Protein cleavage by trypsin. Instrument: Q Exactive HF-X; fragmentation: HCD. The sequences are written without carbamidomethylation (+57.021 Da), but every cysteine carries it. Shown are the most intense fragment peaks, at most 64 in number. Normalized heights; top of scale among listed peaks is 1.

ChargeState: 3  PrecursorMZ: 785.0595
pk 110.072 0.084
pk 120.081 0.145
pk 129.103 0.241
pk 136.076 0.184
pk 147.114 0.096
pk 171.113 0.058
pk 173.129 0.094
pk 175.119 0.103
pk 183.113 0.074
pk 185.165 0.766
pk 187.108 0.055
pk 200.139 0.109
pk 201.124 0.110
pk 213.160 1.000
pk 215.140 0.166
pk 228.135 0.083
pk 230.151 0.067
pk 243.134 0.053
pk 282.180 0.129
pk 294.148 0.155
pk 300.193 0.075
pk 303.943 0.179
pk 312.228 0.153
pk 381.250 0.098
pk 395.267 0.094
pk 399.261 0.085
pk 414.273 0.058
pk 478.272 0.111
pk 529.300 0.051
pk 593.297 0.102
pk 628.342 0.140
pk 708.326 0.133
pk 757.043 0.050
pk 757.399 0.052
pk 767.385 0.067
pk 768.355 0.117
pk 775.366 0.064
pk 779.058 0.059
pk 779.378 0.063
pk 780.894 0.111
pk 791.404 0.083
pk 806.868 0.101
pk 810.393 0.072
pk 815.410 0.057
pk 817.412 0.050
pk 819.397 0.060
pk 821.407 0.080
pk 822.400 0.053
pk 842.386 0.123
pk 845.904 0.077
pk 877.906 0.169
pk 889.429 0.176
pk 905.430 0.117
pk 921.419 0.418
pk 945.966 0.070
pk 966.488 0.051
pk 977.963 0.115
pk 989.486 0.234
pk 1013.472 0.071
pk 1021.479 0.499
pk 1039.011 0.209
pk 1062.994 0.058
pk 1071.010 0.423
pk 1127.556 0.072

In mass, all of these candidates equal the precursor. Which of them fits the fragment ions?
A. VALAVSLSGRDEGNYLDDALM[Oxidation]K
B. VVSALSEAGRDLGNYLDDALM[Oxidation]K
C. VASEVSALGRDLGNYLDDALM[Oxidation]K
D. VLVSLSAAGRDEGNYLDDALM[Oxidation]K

D. The counts of b and y ions that match are 10 for A, 9 for B, 10 for C and 18 for D.

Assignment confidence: confident
Peak annotations:
y1	147.114
y2	294.148
y4	478.272
y5	593.297
y6	708.326
y7	821.407
y14++	806.868
y15++	842.386
y16++	877.906
y17++	921.419
y18++	977.963
y19++	1021.479
y20++	1071.010
y21++	1127.556
b2	213.160
b3	312.228
b4	399.261
b13++	628.342
y1-H2O	129.103
y2-CH4SO	230.151
y4-CH4SO	414.273
y5-CH4SO	529.300
y15-CH4SO++	810.393
y16-CH4SO++	845.904
y18-CH4SO++	945.966
y19-CH4SO++	989.486
y20-CH4SO++	1039.011
b4-H2O	381.250
a2	185.165
p-H2O+++	779.058
int(SL-CO)	173.129
int(SL-H2O)	183.113
int(VS)	187.108
int(SL)	201.124
int(LVS-H2O)	282.180
int(LVS)	300.193
imm. Y	136.076